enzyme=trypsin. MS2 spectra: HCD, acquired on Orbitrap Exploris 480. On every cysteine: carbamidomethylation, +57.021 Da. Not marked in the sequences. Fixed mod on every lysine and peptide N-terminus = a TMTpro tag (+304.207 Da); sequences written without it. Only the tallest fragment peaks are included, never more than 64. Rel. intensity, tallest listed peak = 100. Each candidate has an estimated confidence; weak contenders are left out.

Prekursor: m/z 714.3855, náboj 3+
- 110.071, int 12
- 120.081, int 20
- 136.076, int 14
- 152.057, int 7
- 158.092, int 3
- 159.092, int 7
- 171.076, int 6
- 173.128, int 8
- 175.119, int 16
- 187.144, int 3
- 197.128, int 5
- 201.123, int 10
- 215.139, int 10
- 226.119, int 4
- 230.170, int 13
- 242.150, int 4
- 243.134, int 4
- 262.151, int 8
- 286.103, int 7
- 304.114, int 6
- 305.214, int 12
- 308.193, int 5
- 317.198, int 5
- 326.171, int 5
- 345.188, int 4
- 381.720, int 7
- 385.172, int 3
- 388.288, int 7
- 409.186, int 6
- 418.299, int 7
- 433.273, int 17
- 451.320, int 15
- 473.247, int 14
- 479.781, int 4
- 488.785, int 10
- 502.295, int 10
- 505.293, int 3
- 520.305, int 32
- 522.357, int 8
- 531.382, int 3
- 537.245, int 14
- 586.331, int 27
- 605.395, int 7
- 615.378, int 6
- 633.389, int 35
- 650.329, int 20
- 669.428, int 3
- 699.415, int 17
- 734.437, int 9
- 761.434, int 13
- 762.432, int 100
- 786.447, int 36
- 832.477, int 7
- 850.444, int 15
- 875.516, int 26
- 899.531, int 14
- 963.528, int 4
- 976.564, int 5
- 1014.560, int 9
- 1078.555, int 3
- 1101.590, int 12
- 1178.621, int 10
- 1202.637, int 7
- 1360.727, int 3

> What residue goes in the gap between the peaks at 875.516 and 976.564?
It works out to 101.048, which fits threonine (T) (residue mass 101.048).

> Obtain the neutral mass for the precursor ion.
With 1.00728 as the proton mass, (m/z − 1.00728) × 3 = 2140.135 Da.

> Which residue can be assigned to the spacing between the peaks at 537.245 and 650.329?
The two peaks differ by 113.084; this matches leucine or isoleucine (L/I), residue mass 113.084.

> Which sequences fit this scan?
QSLELTSDLSILQM(+15.99)SR (0.99)

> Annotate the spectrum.
175.119 y1; 262.151 y2; 409.186 y3; 537.245 y4; 650.329 y5; 850.444 y7; 963.528 y8; 1078.555 y9; 433.273 b1; 520.305 b2; 633.389 b3; 762.432 b4; 875.516 b5; 976.564 b6; 1178.621 b8; 158.092 y1-NH3; 345.188 y3-CH4SO; 473.247 y4-CH4SO; 586.331 y5-CH4SO; 699.415 y6-CH4SO; 786.447 y7-CH4SO; 899.531 y8-CH4SO; 1014.560 y9-CH4SO; 1101.590 y10-CH4SO; 1202.637 y11-CH4SO; 502.295 b2-H2O; 615.378 b3-H2O; 1360.727 b10-H2O; 605.395 a3; 734.437 a4; 173.128 int SL-CO; 187.144 int LT-CO; 197.128 int LT-H2O; 201.123 int SL; 215.139 int LT; 242.150 int LQ; 243.134 int LE; 286.103 int TSD-H2O; 304.114 int TSD; 305.214 tag ion

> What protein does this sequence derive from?
Sarcolemmal membrane-associated protein (SLMAP, Q14BN4), residues 700 to 715.

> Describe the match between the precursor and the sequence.
The calculated value is m/z 714.3863, and the resulting error is -1.1 ppm.

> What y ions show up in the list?
y1, y2, y3, y4, y5, y7, y8 and y9.

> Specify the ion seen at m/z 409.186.
mz=409.186; ion=y3; description=the last 3 residues (MSR), charge 1+